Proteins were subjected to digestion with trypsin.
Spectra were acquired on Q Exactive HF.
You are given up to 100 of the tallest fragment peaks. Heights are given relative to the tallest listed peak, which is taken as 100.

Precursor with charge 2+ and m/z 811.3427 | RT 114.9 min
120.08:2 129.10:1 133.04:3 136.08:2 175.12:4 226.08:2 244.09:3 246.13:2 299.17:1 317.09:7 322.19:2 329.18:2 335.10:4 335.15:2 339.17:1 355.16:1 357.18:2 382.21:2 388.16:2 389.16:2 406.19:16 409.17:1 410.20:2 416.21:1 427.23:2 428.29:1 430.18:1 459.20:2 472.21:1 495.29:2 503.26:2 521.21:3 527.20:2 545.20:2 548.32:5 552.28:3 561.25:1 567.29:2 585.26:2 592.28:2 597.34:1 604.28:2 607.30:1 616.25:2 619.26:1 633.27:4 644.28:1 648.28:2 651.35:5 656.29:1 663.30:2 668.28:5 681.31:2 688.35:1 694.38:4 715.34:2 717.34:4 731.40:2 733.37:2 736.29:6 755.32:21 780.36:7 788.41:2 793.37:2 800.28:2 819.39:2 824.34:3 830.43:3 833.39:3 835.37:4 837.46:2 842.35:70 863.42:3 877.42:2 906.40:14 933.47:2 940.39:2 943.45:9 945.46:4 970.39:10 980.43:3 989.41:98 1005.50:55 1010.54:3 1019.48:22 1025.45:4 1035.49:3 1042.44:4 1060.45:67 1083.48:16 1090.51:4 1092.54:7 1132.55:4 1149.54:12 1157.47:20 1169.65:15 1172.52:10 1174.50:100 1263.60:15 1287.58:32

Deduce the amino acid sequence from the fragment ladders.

Precursor record: m/z 811.3427 | charge 2+ | neutral mass 1620.671 Da.

In the y series, reading runs from the C-terminus and begins at water plus a proton (19.018):
y1 175.12: +156.10 = R
y2 335.15: +160.03 = C(+57.02)
y3 406.19: +71.04 = A
y4 521.21: +115.02 = D
y5 668.28: +147.07 = F
y6 755.32: +87.04 = S
y7 842.35: +87.03 = S
y8 989.41: +147.06 = F
y9 1060.45: +71.04 = A
y10 1174.50: +114.05 = N
y11 1287.58: +113.08 = L/I
Step from the last y ion to MH+: 334.10 = a gap (residues unknown)

b ladder, read from the N-terminal end, beginning with a proton (1.007):
b ion 335.10: +334.09 = a gap (residues unknown)
b ion 633.27: +298.17 = a gap (residues unknown)

That gives [334.09 Da]LNAFSSFDAC[Carbamidomethyl]R; these steps do not settle the rest. Mass does not tell L from I, so L stands for either.

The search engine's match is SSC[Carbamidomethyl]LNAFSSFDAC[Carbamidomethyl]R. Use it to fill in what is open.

The gap of 334.09 is SSC[Carbamidomethyl], calculated 334.095.
Peptide mass: 1620.666 Da (calculated).

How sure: 0.99
Peaks accounted for: F immonium (120.08); C(cam) immonium (133.04); y1 (175.12); internal-LNA (299.17); b3-H2O (317.09); b3 (335.10); y2 (335.15); internal-C[Carbamidomethyl]LN (388.16); y3-NH3 (389.16); y3 (406.19); b4-H2O (430.18); internal-C[Carbamidomethyl]LNA (459.20); y4 (521.21); b5-NH3 (545.20); b6 (633.27); y5 (668.28); y6 (755.32); y7-H2O (824.34); y7 (842.35); y8 (989.41); y9-H2O (1042.44); y9 (1060.45); y10-NH3 (1157.47); y10 (1174.50); y11 (1287.58)